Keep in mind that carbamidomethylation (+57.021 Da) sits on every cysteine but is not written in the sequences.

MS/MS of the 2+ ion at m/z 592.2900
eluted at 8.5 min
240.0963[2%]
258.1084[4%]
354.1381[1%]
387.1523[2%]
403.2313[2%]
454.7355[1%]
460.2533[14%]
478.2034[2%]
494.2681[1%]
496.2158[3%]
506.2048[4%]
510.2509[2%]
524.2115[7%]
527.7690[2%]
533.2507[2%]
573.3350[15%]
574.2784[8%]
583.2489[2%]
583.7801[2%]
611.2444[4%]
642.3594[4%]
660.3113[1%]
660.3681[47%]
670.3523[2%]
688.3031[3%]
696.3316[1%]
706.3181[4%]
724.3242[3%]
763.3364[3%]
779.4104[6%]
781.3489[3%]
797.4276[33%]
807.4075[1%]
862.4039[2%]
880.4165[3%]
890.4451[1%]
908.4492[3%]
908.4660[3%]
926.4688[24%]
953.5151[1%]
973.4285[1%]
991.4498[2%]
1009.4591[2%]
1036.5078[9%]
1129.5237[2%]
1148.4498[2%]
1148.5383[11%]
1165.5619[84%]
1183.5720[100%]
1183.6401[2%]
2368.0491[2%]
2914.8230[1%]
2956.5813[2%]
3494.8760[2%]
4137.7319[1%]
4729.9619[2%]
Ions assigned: {"parent": 1183.5720, "y6": 660.3681, "y7": 797.4276, "y8": 926.4688, "y5": 573.3350, "y4": 460.2533, "y9-H2O": 1036.5078, "b4": 524.2115, "y7-H2O": 779.4104, "b6-H2O": 706.3181, "b4-H2O": 506.2048, "b5": 611.2444, "b2": 258.1084, "y6-H2O": 642.3594, "b7-H2O": 763.3364, "b6": 724.3242, "a4": 496.2158, "b7": 781.3489, "b8": 880.4165, "y8-H2O": 908.4660, "parent-NH3++": 583.7801, "y3": 403.2313, "b3": 387.1523, "y9++": 527.7690, "b2-H2O": 240.0963, "b9-H2O": 991.4498, "b9": 1009.4591, "a5": 583.2489, "b8-H2O": 862.4039, "a6": 696.3316, "y8-H2O++": 454.7355}
Likeliest peptide: EQEHSIGVER
Estimated confidence: very high
Lower-ranked matches: none close
Modifications: none; Chemical formula: C48H78N16O19; Matched intensity: 69%; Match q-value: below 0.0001; Neutral mass: 1182.565 Da

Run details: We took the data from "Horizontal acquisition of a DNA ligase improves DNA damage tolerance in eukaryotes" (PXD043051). Taxon: Adineta vaga. The sample: material: whole animal soluble protein extract. Proteins were subjected to digestion with trypsin. Instrument | timsTOF Pro.